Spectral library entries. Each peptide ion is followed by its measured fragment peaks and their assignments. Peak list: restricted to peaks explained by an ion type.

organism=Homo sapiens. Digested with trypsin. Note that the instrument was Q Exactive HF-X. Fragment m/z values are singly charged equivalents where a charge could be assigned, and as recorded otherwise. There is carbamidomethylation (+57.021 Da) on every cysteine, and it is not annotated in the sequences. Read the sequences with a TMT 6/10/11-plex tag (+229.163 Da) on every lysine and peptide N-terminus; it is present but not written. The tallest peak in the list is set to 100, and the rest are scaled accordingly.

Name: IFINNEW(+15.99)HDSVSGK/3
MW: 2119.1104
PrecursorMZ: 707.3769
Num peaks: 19
102.055 14 imm. E
110.071 58 imm. H
120.081 7 imm. F
230.170 100 whole tag
315.259 13 a1
376.276 26 y1
433.297 18 y2
490.323 31 b2
520.329 48 y3
603.407 16 b3
619.397 13 y4
717.449 18 b4
821.457 34 y6
831.492 16 b5
932.541 9 a6
958.514 21 y7
960.533 27 b6
1162.612 16 b7
1414.697 12 b9
Conf.: very likely, 90%

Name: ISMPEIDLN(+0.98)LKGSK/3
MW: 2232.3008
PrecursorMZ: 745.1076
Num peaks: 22
230.170 100 whole tag
315.259 16 a1
340.186 11 internal PEI
343.254 22 b1
376.276 14 y1
430.286 31 b2
455.214 7 internal PEID
520.330 16 y3
533.332 10 a3
543.317 5 b3-H2O
561.327 25 b3
787.428 11 b5
877.587 9 y4
990.672 83 y5
1015.533 17 b7
1105.698 17 y6
1218.783 27 y7
1243.645 14 b9
1333.805 5 y8
1672.990 27 y11
1891.061 8 y13
2233.312 79 prec
Conf.: near certain, 99%

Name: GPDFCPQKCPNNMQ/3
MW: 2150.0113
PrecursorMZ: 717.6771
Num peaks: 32
101.071 4 imm. Q
104.053 4 imm. M
120.081 24 imm. F
133.043 26 imm. C(cam)
147.077 31 y1
212.103 10 internal PN
226.119 6 internal PQ
230.170 84 whole tag
278.117 11 y2
287.192 12 b1
326.146 15 internal PNN
372.134 3 internal CPN
457.187 3 internal PNNM
486.177 6 internal CPNN
499.271 100 b3
518.296 5 internal KC
583.378 6 internal PQK
603.256 4 y5
618.343 7 a4
646.340 41 b4
743.407 6 internal CPQK
778.376 28 a5
806.371 34 b5
954.505 5 internal PQKCPN
1003.487 4 a7
1031.481 7 b7
1360.746 22 a8
1388.741 44 b8
1520.774 25 a9
1548.767 20 b9
1759.862 10 b11
1873.908 18 b12
Conf.: near certain, 99%

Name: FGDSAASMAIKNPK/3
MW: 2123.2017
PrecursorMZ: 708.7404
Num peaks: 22
230.170 56 whole tag
349.244 2 a1
376.275 19 y1
377.238 4 b1
472.818 3 y4++
473.328 28 y2
549.287 16 b3
564.878 3 y6++
587.371 7 y3
778.392 4 b6
788.463 5 y11++
865.425 5 b7
874.494 3 y13++
944.627 4 y4
996.465 3 b8
1057.712 5 y5
1067.502 8 b9
1180.586 3 b10
1346.821 3 y8
1537.844 8 b11
1651.885 10 b12
2124.206 100 prec
Conf.: near certain, 99%